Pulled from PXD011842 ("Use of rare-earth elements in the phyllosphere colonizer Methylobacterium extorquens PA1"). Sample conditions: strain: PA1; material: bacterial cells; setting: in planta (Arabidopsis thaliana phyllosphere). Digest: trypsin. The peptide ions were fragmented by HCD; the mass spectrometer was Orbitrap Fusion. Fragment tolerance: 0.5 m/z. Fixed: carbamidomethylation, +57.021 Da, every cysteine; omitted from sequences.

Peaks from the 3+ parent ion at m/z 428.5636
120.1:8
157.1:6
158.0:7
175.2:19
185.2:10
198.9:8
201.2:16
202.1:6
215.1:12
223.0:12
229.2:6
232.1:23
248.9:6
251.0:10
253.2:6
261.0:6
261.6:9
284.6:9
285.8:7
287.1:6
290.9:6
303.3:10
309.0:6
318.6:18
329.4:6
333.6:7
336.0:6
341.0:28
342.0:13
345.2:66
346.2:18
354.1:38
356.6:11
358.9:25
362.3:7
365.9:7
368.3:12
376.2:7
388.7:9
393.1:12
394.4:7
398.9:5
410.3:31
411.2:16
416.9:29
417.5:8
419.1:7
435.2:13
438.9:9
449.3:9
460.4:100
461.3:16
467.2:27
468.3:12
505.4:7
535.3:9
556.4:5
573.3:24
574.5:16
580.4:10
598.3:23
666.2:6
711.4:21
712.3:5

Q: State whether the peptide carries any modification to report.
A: Modifications to report: none.

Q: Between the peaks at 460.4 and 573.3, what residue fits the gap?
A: The separation is 112.9, consistent with leucine or isoleucine (L/I) at residue mass 113.1.

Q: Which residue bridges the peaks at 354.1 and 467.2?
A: The two peaks differ by 113.1; this matches leucine or isoleucine (L/I), residue mass 113.1.

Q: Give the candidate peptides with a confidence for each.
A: SEHLMLLDLGR (almost certain, 99%)

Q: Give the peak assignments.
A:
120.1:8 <unassigned>
157.1:6 <y1-H2O>
158.0:7 <unassigned>
175.2:19 <y1>
185.2:10 <unassigned>
198.9:8 <unassigned>
201.2:16 <unassigned>
202.1:6 <unassigned>
215.1:12 <unassigned>
223.0:12 <unassigned>
229.2:6 <unassigned>
232.1:23 <y2>
248.9:6 <unassigned>
251.0:10 <unassigned>
253.2:6 <unassigned>
261.0:6 <unassigned>
261.6:9 <unassigned>
284.6:9 <unassigned>
285.8:7 <unassigned>
287.1:6 <y5++>
290.9:6 <unassigned>
303.3:10 <unassigned>
309.0:6 <unassigned>
318.6:18 <unassigned>
329.4:6 <unassigned>
333.6:7 <unassigned>
336.0:6 <unassigned>
341.0:28 <unassigned>
342.0:13 <unassigned>
345.2:66 <y3>
346.2:18 <unassigned>
354.1:38 <b3>
356.6:11 <b6++ or y9+++>
358.9:25 <unassigned>
362.3:7 <unassigned>
365.9:7 <unassigned>
368.3:12 <unassigned>
376.2:7 <unassigned>
388.7:9 <unassigned>
393.1:12 <unassigned>
394.4:7 <unassigned>
398.9:5 <unassigned>
410.3:31 <unassigned>
411.2:16 <unassigned>
416.9:29 <unassigned>
417.5:8 <unassigned>
419.1:7 <unassigned>
435.2:13 <unassigned>
438.9:9 <unassigned>
449.3:9 <unassigned>
460.4:100 <y4>
461.3:16 <y4 isotope>
467.2:27 <b4>
468.3:12 <unassigned>
505.4:7 <unassigned>
535.3:9 <unassigned>
556.4:5 <y5-NH3>
573.3:24 <y5>
574.5:16 <unassigned>
580.4:10 <unassigned>
598.3:23 <b5>
666.2:6 <unassigned>
711.4:21 <b6>
712.3:5 <b6 isotope>

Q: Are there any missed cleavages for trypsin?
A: No missed cleavages.